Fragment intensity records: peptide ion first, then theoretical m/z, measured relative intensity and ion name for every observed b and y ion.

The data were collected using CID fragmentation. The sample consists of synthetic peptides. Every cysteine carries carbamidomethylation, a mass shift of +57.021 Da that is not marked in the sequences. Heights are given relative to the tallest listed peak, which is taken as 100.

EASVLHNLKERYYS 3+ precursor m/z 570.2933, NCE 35
201.087 2 b2
269.113 2 y2
387.187 1 b4
423.211 8 y6++
432.177 1 y3
479.753 7 y7++
496.780 2 b9++
500.271 1 b5
536.775 32 y8++
561.301 5 b10++
588.278 5 y4
605.304 83 y9++
637.330 2 b6
661.846 100 y10++
711.380 29 y11++
717.320 24 y5
720.883 2 b12++
751.373 1 b7
754.896 85 y12++
790.415 3 y13++
802.415 5 b13++
845.415 5 y6
958.499 1 y7
1072.542 1 y8

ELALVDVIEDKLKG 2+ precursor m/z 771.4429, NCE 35
243.134 4 b2
314.171 19 b3
317.218 4 y3
427.255 10 b4
445.313 19 y4
451.271 2 y8++
508.785 17 y9++
526.324 13 b5
558.319 6 y10++
560.340 21 y5
613.337 8 b11++
614.861 12 y11++
641.350 23 b6
650.380 44 y12++
669.879 6 b12++
689.383 29 y6
706.922 8 y13++
733.927 21 b13++
740.419 21 b7
802.467 40 y7
853.503 8 b8
901.535 48 y8
982.546 6 b9
1016.562 100 y9
1097.573 17 b10
1115.631 60 y10
1225.667 10 b11
1228.715 15 y11
1299.752 10 y12
1338.751 44 b12

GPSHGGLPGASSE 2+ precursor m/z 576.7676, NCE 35
235.092 8 y2
303.653 4 b7++
322.124 8 y3
379.172 2 b4
393.162 5 y4
416.209 5 b10++
436.194 2 b5
450.183 5 y5
459.725 11 b11++
493.215 5 b6
503.241 35 b12++
547.236 100 y6
548.257 36 y12++
606.299 94 b7
660.320 5 y7
703.352 7 b8
717.341 2 y8
760.374 5 b9
774.363 4 y9
831.411 36 b10
918.443 17 b11
1005.475 8 b12

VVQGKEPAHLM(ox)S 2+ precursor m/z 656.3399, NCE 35
199.144 6 b2
253.085 7 y2
327.203 17 b3
366.169 14 y3
384.224 6 b4
464.731 8 y8++
473.759 16 b9++
493.242 5 y9++
503.228 17 y4
512.319 15 b5
530.301 27 b10++
557.271 81 y10++
574.265 9 y5
603.819 100 b11++
606.806 40 y11++
641.362 55 b6
671.318 51 y6
738.414 2 b7
800.361 33 y7
809.452 30 b8
928.456 16 y8
946.510 39 b9
985.477 59 y9
1059.595 25 b10
1113.536 14 y10

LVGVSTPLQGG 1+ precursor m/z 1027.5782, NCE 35
471.256 100 y5
557.329 6 b6
572.304 14 y6
659.336 10 y7
758.404 2 y8
767.466 6 b8
815.426 30 y9
895.525 36 b9
914.494 1 y10
952.546 11 b10